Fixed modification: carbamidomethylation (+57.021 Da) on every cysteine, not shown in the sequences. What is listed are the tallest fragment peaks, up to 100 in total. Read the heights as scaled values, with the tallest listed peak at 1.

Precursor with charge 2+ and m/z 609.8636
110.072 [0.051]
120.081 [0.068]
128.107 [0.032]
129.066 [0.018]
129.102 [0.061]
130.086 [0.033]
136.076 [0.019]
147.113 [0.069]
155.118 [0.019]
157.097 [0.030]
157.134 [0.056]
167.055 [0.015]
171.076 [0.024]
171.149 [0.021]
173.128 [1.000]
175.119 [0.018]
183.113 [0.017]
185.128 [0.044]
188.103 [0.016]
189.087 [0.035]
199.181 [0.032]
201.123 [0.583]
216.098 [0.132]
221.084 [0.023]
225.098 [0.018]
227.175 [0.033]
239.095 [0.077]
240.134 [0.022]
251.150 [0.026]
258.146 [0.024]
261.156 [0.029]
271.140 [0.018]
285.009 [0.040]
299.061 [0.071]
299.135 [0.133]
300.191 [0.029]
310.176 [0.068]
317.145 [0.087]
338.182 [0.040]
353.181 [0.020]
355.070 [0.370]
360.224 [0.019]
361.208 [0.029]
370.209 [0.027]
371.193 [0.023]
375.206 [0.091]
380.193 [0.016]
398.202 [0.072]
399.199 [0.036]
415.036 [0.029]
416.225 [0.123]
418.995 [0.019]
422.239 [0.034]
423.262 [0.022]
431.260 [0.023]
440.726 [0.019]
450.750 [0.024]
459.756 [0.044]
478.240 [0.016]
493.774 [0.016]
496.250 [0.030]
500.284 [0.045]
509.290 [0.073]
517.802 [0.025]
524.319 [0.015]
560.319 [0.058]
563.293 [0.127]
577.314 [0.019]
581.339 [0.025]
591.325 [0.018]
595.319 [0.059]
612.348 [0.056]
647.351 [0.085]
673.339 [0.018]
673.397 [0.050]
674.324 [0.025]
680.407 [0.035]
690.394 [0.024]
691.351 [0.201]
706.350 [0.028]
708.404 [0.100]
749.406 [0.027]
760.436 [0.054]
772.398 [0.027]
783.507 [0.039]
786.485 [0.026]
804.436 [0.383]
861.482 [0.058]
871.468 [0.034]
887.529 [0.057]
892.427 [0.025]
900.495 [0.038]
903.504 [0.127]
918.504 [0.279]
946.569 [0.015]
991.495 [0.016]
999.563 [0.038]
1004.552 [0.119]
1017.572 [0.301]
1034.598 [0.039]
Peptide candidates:
#1 ALFTIK[GG]AVGGK (fairly high)
Modified residues: a diglycine remnant of ubiquitin on K6; Molecular formula: C56H95N15O15; Precursor error: -0.5 ppm; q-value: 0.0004; Protein match: Deoxyhypusine hydroxylase (LIA1, A0A0F7SJR0); Neutral mass: 1217.713 Da
Matched peaks: 1017.57 -> y9-NH3 | 509.29 -> y9-NH3 2+ | 147.11 -> y1 | 120.08 -> imm. F | 129.10 -> y1-H2O | 887.53 -> y8 | 157.13 -> a2 | 673.40 -> y6 | 185.13 -> b2 | 1034.60 -> y9 | 130.09 -> y1-NH3 | 261.16 -> y3 | 786.49 -> y7 | 517.80 -> y9 2+ | 431.26 -> y5 | 360.22 -> y4
Probably co-isolated: TVVGTLSHIYK/2 at m/z 609.35, with 201.12 -> b2 | 300.19 -> b3 | 310.18 -> y2 | 423.26 -> y3 | 560.32 -> y4 | 647.35 -> y5 | 760.44 -> y6 | 861.48 -> y7 | 918.50 -> y8

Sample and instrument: Biological source: Phaffia rhodozyma. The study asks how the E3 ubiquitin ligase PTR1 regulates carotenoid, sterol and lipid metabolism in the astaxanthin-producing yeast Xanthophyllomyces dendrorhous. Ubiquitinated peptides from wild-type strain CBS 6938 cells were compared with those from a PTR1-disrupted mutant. Experimental condition: strain: CBS 6938; genotype: wild type; material: cells; time: 12 h culture; extract: K-ε-GG ubiquitin remnant peptide enrichment. Digestion enzyme: trypsin. Spectra from Q Exactive HF-X, fragmentation method HCD.